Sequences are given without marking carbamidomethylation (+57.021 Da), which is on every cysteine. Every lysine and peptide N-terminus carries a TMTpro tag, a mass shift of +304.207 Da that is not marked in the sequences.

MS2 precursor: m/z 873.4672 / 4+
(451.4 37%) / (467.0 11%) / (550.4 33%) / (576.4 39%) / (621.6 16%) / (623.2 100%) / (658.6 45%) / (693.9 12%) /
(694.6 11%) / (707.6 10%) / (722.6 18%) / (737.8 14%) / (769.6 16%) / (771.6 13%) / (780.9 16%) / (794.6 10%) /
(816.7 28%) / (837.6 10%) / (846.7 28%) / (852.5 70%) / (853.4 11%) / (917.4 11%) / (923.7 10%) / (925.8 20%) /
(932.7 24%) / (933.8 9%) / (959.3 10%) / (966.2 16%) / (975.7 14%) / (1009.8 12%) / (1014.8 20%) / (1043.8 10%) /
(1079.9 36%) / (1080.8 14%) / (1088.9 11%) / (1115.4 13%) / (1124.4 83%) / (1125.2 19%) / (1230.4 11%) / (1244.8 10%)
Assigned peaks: y1 at 451.4, y6(2+) at 467.0, y2 at 550.4, b3 at 576.4, y3 at 621.6, y9(2+) or b9(2+) at 623.2, y10(2+) at 658.6, y4 at 722.6, y6 at 932.7, y6+i at 933.8, y17(2+) at 959.3, b16(2+) at 966.2, b17(2+) at 1009.8, b19(2+) at 1088.9, y20-H2O(2+) or b20-H2O(2+) at 1115.4, y20(2+) or b20(2+) at 1124.4, y9 at 1244.8
Sequences that fit:
* SALPYSSFSSDQGLGESSAAPSQPITAVK 99%
Mods: only the fixed ones | Calculated mass: 3489.8124 Da | Protein's organism: Homo sapiens | Precursor neutral mass: 3489.840 Da

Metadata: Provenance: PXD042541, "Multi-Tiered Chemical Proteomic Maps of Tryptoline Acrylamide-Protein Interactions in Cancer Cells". The sample derives from Homo sapiens. Sample details: strain: Ramos; material: cells. Proteolysis was carried out with trypsin. These are CID spectra. Fragments were measured at unit resolution, so match them within 0.5 m/z.